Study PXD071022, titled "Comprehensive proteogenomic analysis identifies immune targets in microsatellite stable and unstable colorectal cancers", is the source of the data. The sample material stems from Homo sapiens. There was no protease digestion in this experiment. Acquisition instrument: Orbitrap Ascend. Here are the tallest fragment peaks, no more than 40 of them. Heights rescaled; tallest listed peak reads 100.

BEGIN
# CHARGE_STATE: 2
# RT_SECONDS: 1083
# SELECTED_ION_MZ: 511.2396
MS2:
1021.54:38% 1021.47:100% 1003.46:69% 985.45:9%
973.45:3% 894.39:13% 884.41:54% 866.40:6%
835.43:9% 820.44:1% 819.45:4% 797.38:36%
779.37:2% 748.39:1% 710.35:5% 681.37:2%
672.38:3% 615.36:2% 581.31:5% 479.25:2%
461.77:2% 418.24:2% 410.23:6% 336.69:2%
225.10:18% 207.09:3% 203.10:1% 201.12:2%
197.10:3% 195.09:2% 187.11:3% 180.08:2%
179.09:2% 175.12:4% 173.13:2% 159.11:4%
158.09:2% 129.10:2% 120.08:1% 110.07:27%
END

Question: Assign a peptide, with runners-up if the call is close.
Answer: HSSEYSVGR
Conf.: very high, 99%

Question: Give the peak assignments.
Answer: 175.12 [y1]; 418.24 [y4]; 581.31 [y5]; 710.35 [y6]; 797.38 [y7]; 884.41 [y8]; 225.10 [b2]; 158.09 [y1-NH3]; 779.37 [y7-H2O]; 866.40 [y8-H2O]; 207.09 [b2-H2O]; 197.10 [a2]; 1021.47 [prec]; 110.07 [Imm-H]

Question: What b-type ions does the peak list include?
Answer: b2.